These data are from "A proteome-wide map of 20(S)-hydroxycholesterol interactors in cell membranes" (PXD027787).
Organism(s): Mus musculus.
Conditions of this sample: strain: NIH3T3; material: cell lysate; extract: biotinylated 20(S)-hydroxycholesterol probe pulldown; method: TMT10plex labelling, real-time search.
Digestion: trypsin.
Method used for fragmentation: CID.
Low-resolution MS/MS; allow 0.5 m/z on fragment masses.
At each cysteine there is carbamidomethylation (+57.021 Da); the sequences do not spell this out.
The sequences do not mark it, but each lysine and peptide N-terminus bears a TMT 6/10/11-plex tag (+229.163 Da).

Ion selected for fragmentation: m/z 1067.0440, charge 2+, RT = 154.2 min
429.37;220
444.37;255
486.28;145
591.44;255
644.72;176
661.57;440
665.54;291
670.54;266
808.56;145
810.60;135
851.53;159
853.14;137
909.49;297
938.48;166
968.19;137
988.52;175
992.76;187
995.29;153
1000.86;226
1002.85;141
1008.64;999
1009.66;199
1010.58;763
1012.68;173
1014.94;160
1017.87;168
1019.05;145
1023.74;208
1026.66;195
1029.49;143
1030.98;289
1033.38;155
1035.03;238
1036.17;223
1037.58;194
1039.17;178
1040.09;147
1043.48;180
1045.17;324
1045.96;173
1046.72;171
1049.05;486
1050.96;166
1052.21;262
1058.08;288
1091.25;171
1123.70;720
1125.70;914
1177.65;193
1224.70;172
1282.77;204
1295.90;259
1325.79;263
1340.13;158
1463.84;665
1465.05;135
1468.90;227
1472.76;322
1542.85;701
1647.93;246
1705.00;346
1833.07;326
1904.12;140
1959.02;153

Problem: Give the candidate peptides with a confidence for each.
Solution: AGAGPSPAGDDVTFPEFLR
Confidence: high
Lower-ranked matches: -

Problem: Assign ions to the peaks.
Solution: 429.37: b3; 486.28: b4; 661.57: y5; 670.54: b6; 808.56: y6; 810.60: a8; 853.14: y16²⁺; 909.49: y7; 1008.64: y8; 1009.66: y8 M+1; 1010.58: b10; 1058.08: parent-H2O²⁺; 1123.70: y9; 1125.70: b11; 1224.70: b12; 1325.79: b13; 1463.84: y13; 1472.76: b14; 1647.93: y15; 1705.00: y16; 1833.07: y18; 1959.02: b18

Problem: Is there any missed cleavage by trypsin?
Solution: None present.

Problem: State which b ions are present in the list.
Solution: b3, b4, b6, b10, b11, b12, b13, b14 and b18.

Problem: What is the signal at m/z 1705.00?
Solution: For m/z 1705.00, the assignment is y16: the last 16 residues (GPSPAGDDVTFPEFLR), charge 1+.